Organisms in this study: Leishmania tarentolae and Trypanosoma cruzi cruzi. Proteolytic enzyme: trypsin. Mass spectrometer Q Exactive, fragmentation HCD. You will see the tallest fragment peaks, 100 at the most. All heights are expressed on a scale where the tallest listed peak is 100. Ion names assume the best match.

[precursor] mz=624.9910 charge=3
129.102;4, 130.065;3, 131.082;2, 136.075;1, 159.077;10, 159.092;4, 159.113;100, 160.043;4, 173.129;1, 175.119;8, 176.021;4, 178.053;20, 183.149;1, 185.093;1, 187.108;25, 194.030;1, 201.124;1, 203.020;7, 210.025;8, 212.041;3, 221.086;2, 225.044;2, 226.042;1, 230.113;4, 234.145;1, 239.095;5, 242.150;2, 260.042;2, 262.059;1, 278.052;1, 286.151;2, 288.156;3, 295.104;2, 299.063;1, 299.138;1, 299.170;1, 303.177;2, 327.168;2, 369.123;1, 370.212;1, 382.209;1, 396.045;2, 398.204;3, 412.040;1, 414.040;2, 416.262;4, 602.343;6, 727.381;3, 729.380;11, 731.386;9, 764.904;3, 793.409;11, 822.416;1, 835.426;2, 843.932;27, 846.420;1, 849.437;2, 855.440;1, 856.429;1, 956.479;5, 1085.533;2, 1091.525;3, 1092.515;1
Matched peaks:
175.119,y1
303.177,y2
416.262,y3
602.343,y4
731.386,y5
729.380,y12++
764.904,y13++
793.409,y14++
843.932,y15++
187.108,b2
288.156,b3
286.151,y2-NH3
835.426,y15-NH3++
327.168,b4-H2O
398.204,b5-H2O
159.113,a2
131.082,internal-TG-CO
159.077,internal-TG
173.129,internal-VT-CO
201.124,internal-VT
230.113,internal-TGA
242.150,internal-LQ
159.092,immonium W
Potential peptides:
  SVTGAPLRGSTDEWLQR (confidence 99%)
Molecular formula: C80H129N25O27
Calculated mass: 1871.9490 Da
Mass error: +1.2 ppm
Share of listed intensity explained: 69%
Bond coverage: 9 of 16
Protein's organism: Leishmania tarentolae
Residues the ladder does not order: S1-V2, P6-D12